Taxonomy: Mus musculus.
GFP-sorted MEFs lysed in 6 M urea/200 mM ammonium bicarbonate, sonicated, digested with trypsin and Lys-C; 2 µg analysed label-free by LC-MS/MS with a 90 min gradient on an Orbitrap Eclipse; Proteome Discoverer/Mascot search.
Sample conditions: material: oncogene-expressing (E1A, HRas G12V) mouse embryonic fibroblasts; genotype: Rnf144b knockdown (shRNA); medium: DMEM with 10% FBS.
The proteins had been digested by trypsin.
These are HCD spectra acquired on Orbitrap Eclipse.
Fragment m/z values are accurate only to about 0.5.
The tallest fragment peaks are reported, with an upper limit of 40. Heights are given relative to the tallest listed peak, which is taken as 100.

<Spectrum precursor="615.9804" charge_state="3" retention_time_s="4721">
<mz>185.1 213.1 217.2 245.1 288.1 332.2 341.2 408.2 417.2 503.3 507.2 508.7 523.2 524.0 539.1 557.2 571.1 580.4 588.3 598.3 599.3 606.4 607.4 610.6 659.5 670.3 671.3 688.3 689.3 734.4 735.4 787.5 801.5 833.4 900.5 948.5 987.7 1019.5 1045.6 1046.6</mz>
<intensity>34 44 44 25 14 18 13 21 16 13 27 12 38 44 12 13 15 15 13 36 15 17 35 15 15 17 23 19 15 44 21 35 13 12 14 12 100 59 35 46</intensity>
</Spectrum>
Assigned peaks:
m/z 408.2: y3
m/z 507.2: y4
m/z 606.4: y5
m/z 734.4: y7
m/z 833.4: y8
m/z 417.2: y8(2+)
m/z 948.5: y9
m/z 1045.6: y10
m/z 523.2: y10(2+)
m/z 288.1: b5(2+)
m/z 688.3: b6
m/z 801.5: b7
m/z 588.3: y5-H2O
m/z 213.1: b2-H2O
m/z 671.3: b6-NH3
m/z 332.2: a3
m/z 557.2: b5-H2O or b10(2+)
m/z 670.3: b6-H2O or b13(2+)
m/z 735.4: y7 iso1
Possible sequences:
1) ETESQLLPDVGAVVTC(cam)K	almost certain
Calculated mass: 1844.9190 Da | Error: +0.2 ppm | Matched intensity: 41% | Backbone bonds with an ion: 9 of 16 | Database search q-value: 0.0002 | Organism: Mus musculus